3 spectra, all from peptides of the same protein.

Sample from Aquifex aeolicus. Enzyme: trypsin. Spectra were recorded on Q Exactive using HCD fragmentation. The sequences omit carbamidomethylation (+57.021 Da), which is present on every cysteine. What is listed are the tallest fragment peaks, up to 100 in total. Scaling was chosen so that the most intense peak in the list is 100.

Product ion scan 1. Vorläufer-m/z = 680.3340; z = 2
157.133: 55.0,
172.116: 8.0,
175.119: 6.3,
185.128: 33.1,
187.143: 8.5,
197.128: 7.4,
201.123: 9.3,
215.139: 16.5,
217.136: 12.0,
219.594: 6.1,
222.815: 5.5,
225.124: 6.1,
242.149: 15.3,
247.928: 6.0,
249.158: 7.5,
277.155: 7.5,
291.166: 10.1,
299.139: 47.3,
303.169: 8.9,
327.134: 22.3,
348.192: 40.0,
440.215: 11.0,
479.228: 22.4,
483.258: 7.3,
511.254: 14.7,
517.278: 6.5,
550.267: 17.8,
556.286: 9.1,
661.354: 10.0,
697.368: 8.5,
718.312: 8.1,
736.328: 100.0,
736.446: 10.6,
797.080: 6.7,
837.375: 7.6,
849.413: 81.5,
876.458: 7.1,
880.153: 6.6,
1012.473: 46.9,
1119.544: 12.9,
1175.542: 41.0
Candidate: AIYYLGEAGMGSK
Confidence in the match: 99%
Peak annotations: y(3) at 291.166 | y(5) at 479.228 | y(6) at 550.267 | y(8) at 736.328 | y(9) at 849.413 | y(10) at 1012.473 | y(11) at 1175.542 | b(2) at 185.128 | b(3) at 348.192 | b(4) at 511.254 | y(8)-H2O at 718.312 | a(2) at 157.133 | a(4) at 483.258 | int. IY-CO at 249.158 | int. IY at 277.155 | int. YY-CO at 299.139 | int. YY at 327.134 | int. IYY at 440.215

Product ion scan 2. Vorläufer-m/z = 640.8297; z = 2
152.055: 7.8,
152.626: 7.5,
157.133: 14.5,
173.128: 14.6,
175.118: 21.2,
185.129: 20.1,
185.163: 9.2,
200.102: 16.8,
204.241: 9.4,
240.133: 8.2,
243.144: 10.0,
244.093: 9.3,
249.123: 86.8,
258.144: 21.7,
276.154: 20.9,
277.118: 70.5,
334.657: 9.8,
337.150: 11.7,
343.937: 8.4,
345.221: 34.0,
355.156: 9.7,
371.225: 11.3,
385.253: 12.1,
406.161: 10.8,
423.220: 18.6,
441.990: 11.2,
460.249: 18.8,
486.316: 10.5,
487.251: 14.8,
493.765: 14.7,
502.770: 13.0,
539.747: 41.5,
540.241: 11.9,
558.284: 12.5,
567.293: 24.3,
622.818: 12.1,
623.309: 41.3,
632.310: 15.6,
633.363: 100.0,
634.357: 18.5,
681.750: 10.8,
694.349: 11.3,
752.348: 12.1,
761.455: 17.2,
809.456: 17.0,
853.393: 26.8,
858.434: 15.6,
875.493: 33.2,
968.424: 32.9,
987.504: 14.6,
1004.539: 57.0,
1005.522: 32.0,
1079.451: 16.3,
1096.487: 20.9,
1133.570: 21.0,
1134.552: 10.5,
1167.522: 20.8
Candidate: FEENKPLFEK
Confidence in the match: 99%
Peak annotations: y(2) at 276.154 | y(3) at 423.220 | y(5) at 633.363 | y(6) at 761.455 | y(7) at 875.493 | y(8) at 1004.539 | y(8)^2 at 502.770 | y(9) at 1133.570 | y(9)^2 at 567.293 | b(2) at 277.118 | b(3) at 406.161 | b(7) at 858.434 | b(8) at 1005.522 | b(9) at 1134.552 | y(2)-H2O at 258.144 | y(8)-H2O^2 at 493.765 | y(9)-H2O^2 at 558.284 | b(8)-H2O at 987.504 | a(2) at 249.123 | precursor-NH3^2 at 632.310 | int. NK at 243.144 | int. EN at 244.093 | int. PLFE at 487.251

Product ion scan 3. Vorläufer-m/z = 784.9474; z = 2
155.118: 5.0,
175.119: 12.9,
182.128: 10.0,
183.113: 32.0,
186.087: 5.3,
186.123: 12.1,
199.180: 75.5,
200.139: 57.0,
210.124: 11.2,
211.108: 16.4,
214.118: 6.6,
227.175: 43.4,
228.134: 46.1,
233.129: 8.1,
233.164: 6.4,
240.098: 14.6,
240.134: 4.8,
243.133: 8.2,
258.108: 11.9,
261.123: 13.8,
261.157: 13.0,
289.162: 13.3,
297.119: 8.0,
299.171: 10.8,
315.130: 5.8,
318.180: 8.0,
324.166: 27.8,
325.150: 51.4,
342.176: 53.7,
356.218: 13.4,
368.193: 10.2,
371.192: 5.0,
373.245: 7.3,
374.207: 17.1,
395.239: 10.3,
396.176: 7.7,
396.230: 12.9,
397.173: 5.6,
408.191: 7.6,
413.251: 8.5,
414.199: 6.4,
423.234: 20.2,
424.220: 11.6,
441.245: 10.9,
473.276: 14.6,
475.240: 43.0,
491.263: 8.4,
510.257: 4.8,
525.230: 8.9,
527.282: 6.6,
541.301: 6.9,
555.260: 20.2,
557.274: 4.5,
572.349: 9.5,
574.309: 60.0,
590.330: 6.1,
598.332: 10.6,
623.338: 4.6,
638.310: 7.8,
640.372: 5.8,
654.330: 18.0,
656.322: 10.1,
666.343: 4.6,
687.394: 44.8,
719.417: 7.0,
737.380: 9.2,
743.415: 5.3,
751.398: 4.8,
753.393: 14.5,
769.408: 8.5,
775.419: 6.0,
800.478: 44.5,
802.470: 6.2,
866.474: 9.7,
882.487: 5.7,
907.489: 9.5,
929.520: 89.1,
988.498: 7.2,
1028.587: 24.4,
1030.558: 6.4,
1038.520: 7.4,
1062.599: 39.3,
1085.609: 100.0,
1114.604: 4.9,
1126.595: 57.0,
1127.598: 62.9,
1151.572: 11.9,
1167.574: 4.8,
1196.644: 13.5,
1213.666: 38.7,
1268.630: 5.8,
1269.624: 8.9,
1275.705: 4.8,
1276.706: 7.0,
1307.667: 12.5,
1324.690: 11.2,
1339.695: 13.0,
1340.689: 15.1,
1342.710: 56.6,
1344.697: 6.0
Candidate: LIEQGVELIVWNR
Confidence in the match: 99%
Peak annotations: y(1) at 175.119 | y(2) at 289.162 | y(3) at 475.240 | y(4) at 574.309 | y(5) at 687.394 | y(6) at 800.478 | y(7) at 929.520 | y(8) at 1028.587 | y(9) at 1085.609 | y(10) at 1213.666 | y(11) at 1342.710 | b(2) at 227.175 | b(3) at 356.218 | b(5) at 541.301 | b(6) at 640.372 | b(7) at 769.408 | b(8) at 882.487 | y(10)-NH3 at 1196.644 | y(10)-H2O^2 at 598.332 | y(11)-H2O at 1324.690 | b(6)-NH3 at 623.338 | b(7)-H2O at 751.398 | a(2) at 199.180 | int. QG at 186.087 | int. EQ-H2O at 240.098 | int. IE at 243.133 | int. EQ at 258.108 | int. EQG-H2O at 297.119 | int. EQG at 315.130 | int. IEQ at 371.192 | int. EQGV at 414.199
Probably co-isolated: QVNVPYIVVFM(ox)NK, 2+, precursor 783.92. Ions: b(2) at 228.134 | y(2) at 261.157 | b(3) at 342.176 | y(3) at 408.191 | b(4) at 441.245 | y(4) at 555.260 | y(5) at 654.330 | y(6) at 753.393 | y(9) at 1126.595

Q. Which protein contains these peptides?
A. 3-hydroxyisobutyrate dehydrogenase (hibD, O66454).

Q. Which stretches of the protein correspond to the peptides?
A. LIEQGVELIVWNR (19-31), FEENKPLFEK (144-153), AIYYLGEAGMGSK (157-169).

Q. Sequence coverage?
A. Of the 288 residues in the protein, the peptides cover 36, or 12%.